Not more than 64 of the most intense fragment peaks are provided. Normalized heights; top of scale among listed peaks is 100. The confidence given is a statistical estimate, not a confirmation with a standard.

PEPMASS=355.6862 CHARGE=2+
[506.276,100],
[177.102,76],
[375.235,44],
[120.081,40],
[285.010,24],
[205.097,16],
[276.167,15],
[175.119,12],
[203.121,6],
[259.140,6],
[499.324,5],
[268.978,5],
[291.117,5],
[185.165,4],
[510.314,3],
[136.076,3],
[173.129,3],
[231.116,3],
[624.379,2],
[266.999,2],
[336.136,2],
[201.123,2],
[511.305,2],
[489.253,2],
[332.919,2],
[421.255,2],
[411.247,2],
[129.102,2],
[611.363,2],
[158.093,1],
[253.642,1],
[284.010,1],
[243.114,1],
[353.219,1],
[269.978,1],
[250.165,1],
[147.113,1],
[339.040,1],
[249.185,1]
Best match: GFMVTR (0.85)
Molecular formula: C31H51N9O8S
Calculated mass: 709.3581 Da
Error: -0.4 ppm
Intensity explained: 81%
Source protein: Serpin H1 (SERPINH1, P50454)
Residues: 223-228
Organism: Homo sapiens
Order not shown by the fragments: G1-F2
What each peak is: imm(F) at 120.081, y1-NH3 at 158.093, internal VT-CO at 173.129, y1 at 175.119, a2 at 177.102, internal VT at 201.123, internal MV-CO at 203.121, b2 at 205.097, internal MV at 231.116, y4++ at 253.642, y2-NH3 at 259.140, y2 at 276.167, b3 at 336.136, y3 at 375.235, y4-NH3 at 489.253, y4 at 506.276

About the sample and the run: Sample: Homo sapiens. The peptides result from digestion with trypsin. The fragmentation method was HCD.